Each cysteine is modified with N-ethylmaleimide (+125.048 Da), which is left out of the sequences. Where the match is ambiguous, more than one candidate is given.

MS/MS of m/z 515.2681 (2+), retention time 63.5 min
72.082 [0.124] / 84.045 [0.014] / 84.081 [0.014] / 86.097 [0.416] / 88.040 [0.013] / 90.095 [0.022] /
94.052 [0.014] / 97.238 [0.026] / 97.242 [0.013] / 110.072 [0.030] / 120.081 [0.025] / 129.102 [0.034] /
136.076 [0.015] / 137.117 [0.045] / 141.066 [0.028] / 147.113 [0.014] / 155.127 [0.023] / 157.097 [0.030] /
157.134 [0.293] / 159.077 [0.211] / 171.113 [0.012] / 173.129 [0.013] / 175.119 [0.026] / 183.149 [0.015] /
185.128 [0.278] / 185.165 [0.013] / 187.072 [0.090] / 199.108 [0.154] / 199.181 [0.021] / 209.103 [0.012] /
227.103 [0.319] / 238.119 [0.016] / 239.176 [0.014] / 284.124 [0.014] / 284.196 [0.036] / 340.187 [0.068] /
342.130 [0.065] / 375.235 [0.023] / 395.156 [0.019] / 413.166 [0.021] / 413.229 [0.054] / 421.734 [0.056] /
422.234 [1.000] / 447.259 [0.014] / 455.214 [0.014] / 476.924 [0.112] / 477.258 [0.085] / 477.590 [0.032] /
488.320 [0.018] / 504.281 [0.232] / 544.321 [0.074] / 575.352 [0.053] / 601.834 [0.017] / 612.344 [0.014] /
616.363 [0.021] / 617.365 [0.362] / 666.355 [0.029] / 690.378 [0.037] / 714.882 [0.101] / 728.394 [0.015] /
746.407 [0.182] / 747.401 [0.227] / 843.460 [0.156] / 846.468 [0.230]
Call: DAPELGYVR[+10.0083], 0.99
Modifications: a heavy SILAC label on R9 | Formula: C39[13C]6H70N8[15N]4O15 | Calculated monoisotopic mass: 1028.5166 Da | Precursor error: +4.9 ppm | Share of listed intensity explained: 66% | Bond coverage: 7 of 8 | Protein match: Nuclear protein localization protein 4 homolog (Npl4, Q9VBP9) | Residues: 439-447 | Protein's organism: Drosophila melanogaster | Observed mass: 1028.522 Da
Peak labels: 72.08 imm(V), 84.05 imm(E-H2O), 86.10 imm(L/I), 88.04 a(1), 136.08 imm(Y), 159.08 a(2), 171.11 int. LG, 185.13 y(1), 187.07 b(2), 199.11 int. PE-CO, 227.10 int. PE, 284.12 b(3), 284.20 y(2), 340.19 int. PEL, 395.16 b(4)-H2O, 413.17 b(4), 413.23 y(7)-H2O^2+, 422.23 y(7)^2+, 447.26 y(3), 504.28 y(4), 617.37 y(5), 728.39 y(6)-H2O, 746.41 y(6), 843.46 y(7)

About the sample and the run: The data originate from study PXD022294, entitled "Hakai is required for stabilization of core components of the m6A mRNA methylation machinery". The sample originates from Drosophila melanogaster. Experimental condition: strain: S2R+; material: cells; silac mix: Hakai knockdown (heavy) vs lacZ control knockdown (light), forward. Proteins were proteolysed with trypsin. Instrument = Q Exactive Plus; fragmentation = HCD.